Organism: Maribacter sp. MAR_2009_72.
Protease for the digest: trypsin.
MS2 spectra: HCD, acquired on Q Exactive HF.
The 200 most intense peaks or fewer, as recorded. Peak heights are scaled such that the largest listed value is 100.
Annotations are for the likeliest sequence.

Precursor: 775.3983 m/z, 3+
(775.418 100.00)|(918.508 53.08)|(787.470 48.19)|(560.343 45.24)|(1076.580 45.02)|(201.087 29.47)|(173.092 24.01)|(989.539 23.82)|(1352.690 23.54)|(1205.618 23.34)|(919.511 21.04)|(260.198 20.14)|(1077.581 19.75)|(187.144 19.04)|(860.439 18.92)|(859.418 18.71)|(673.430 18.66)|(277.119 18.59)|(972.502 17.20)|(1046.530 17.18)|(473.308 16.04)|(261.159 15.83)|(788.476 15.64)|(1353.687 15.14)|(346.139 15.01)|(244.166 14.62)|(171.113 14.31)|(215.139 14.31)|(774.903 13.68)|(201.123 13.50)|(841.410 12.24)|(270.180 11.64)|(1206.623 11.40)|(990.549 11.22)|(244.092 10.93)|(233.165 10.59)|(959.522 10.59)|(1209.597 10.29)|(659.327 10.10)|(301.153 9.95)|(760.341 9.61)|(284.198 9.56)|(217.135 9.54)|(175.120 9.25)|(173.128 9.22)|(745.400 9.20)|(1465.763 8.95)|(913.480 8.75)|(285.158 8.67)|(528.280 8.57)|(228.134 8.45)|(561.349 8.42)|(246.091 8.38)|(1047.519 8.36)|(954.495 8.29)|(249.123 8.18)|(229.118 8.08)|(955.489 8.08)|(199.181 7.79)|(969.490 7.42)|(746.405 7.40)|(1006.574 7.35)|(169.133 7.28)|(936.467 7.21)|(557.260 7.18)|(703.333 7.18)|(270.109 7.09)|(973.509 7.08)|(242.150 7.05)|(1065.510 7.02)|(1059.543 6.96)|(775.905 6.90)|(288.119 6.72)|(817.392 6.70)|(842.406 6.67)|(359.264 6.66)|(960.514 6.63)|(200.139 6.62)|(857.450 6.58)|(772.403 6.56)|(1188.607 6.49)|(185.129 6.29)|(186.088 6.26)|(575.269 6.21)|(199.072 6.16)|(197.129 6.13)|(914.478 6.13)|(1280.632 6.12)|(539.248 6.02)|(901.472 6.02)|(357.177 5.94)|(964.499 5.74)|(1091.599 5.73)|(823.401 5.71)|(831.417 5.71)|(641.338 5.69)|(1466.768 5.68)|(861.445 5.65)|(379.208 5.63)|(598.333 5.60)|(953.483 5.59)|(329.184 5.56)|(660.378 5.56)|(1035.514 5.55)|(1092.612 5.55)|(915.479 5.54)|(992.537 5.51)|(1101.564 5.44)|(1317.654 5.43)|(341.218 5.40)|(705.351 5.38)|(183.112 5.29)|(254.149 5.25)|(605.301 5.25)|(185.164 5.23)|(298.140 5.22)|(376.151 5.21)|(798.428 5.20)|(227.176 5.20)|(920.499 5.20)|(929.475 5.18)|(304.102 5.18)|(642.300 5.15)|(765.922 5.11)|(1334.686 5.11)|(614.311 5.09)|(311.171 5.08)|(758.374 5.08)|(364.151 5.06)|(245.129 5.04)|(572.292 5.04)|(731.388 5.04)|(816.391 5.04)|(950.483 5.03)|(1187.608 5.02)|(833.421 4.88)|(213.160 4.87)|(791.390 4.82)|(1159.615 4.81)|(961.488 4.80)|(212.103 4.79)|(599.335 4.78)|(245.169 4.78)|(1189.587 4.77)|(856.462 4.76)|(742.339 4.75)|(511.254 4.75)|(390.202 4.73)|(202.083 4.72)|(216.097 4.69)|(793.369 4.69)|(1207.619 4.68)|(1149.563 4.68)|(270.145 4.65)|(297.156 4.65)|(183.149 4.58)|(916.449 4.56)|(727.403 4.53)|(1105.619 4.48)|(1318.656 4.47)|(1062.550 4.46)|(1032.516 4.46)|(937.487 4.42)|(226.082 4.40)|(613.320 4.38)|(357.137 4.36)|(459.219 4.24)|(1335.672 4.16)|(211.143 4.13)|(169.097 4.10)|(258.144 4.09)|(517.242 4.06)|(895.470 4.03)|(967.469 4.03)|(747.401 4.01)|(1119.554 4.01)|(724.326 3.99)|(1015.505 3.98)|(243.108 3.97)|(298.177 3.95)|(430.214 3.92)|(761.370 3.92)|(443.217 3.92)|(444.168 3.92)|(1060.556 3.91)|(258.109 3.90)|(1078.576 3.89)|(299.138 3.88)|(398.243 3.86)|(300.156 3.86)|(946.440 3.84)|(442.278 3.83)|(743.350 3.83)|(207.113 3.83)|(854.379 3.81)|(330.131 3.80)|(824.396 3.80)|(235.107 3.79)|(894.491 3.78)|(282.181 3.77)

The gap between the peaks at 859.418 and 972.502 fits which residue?
The residue mass of leucine or isoleucine (L/I) is 113.084, which matches the gap of 113.084.

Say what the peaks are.
173.092 is a2; 173.128 is internal SI-CO; 183.112 is internal SI-H2O; 185.164 is internal VI-CO; 186.088 is internal QG; 200.139 is internal NI-CO; 201.087 is b2; 201.123 is internal SI; 202.083 is internal SN; 213.160 is internal VI; 228.134 is internal NI; 233.165 is internal IF-CO; 242.150 is internal IQ; 246.091 is internal MN; 249.123 is internal FE-CO; 260.198 is y2; 261.159 is internal IF; 270.109 is b3-H2O; 270.180 is internal GVI; 277.119 is internal FE; 285.158 is internal QGV; 288.119 is b3; 301.153 is internal SNV; 311.171 is internal SIQ-H2O; 329.184 is internal SIQ; 346.139 is internal FES-H2O; 357.137 is b4-H2O; 359.264 is y3; 364.151 is internal FES; 390.202 is internal IFE; 398.243 is internal IQGV; 430.214 is internal AMNI; 444.168 is b5-H2O; 473.308 is y4; 557.260 is b6-H2O; 560.343 is y5; 561.349 is y5 M+1; 575.269 is b6; 673.430 is y6; 703.333 is b7; 742.339 is b8-H2O; 760.341 is b8; 787.470 is y7; 788.476 is y7 M+1; 831.417 is a9; 841.410 is b9-H2O; 842.406 is b9-H2O M+1; 859.418 is b9; 918.508 is y8; 919.511 is y8 M+1; 954.495 is b10-H2O; 972.502 is b10; 973.509 is b10 M+1; 989.539 is y9; 990.549 is y9 M+1; 1059.543 is y10-NH3; 1062.550 is y20^2; 1076.580 is y10; 1077.581 is y10 M+1; 1078.576 is y10 M+2; 1101.564 is b11-H2O; 1187.608 is y11-H2O; 1188.607 is y11-H2O M+1; 1205.618 is y11; 1206.623 is y11 M+1; 1207.619 is y11 M+2; 1334.686 is y12-H2O; 1335.672 is y12-NH3; 1352.690 is y12; 1353.687 is y12 M+1; 1465.763 is y13; 1466.768 is y13 M+1

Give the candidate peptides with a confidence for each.
AESSSIQGVIFESAMNISNVLK (99%)